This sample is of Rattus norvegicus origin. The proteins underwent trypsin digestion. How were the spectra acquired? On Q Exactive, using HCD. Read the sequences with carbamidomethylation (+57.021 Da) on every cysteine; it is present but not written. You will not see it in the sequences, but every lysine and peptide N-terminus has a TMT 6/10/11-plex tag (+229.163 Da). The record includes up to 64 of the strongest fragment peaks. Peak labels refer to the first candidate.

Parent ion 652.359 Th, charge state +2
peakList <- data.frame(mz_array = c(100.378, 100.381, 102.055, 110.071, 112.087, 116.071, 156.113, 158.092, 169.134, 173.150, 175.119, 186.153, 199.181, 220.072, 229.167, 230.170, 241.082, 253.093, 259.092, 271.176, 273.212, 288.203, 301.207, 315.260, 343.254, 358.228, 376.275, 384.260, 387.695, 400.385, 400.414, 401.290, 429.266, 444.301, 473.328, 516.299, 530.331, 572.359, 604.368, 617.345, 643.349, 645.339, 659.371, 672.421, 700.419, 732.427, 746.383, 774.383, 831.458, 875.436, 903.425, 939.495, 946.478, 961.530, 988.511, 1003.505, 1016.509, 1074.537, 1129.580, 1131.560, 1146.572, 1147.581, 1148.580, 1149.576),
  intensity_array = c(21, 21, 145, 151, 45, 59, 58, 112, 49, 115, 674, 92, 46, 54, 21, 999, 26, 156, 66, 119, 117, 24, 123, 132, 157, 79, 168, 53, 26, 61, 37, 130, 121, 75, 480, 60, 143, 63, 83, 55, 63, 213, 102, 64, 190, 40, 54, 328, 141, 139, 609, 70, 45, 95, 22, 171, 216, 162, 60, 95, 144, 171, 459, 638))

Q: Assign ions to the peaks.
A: 102.055 imm. E, 112.087 imm. R-NH3, 158.092 y1-NH3, 175.119 y1, 230.170 tag ion, 271.176 y2-NH3, 273.212 a1, 288.203 y2, 301.207 b1, 358.228 b2, 384.260 y3-NH3, 401.290 y3, 429.266 b3, 516.299 b4, 530.331 y4, 617.345 a5, 643.349 prec-H2O^2+, 645.339 b5, 659.371 y5, 746.383 a6, 774.383 b6, 875.436 a7, 903.425 b7, 946.478 y8, 988.511 a8, 1003.505 y9, 1016.509 b8

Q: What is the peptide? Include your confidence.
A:
1. AGASEEELLR (confidence 99%)
Apparently also in the isolation window: ITQQMPK (2+), giving 376.275 y1, 444.301 b2, 473.328 y2, 572.359 b3, 604.368 y3, 700.419 b4, 732.427 y4, 831.458 b5, 961.530 y6